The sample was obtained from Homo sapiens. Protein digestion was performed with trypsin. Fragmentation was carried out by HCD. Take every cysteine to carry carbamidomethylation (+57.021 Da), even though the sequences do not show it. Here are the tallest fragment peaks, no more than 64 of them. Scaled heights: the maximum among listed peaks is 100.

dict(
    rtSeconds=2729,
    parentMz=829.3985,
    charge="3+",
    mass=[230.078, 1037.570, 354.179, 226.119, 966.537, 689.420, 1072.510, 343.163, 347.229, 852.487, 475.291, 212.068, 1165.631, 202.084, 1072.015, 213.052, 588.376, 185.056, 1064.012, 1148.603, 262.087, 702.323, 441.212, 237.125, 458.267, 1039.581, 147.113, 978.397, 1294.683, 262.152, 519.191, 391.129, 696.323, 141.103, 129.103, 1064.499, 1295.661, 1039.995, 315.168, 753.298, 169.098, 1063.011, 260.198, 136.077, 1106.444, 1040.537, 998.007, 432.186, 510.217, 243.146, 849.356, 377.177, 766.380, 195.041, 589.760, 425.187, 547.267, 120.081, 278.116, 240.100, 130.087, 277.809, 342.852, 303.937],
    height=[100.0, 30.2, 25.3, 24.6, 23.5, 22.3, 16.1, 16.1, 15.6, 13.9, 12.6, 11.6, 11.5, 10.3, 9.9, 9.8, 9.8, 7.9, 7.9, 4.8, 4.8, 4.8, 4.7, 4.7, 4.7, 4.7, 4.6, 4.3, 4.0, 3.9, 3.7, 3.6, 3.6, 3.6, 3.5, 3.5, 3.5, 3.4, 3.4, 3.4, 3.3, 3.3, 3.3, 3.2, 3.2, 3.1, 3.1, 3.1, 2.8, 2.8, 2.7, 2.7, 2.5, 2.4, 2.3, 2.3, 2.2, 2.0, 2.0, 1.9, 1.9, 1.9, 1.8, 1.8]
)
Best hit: (carb)-DNLAQQSFNMEQANYTIQSLK
Confidence: near certain
Elemental formula: C105H164N30O38S
Calculated monoisotopic mass: 2485.1544 Da
Precursor mass error: +7.8 ppm
Explained intensity: 33%
Source protein: Charged multivesicular body protein 5 (CHMP5, Q9NZZ3)
Position in protein: 80-100
Organism: Homo sapiens
Neutral mass: 2485.174 Da
Order taken from the database: D1-M10
Interpreted peaks:
147.113 → y1 +K
260.198 → y2 +L
347.229 → y3 +S
475.291 → y4 +Q
588.376 → y5 +I
689.420 → y6 +T
852.487 → y7 +Y
966.537 → y8 +N
1037.570 → y9 +A
1165.631 → y10 +Q
1294.683 → y11 +E
129.103 → y1-H2O
130.087 → y1-NH3
458.267 → y4-NH3
1148.603 → y10-NH3
120.081 → imm(F)
136.077 → imm(Y)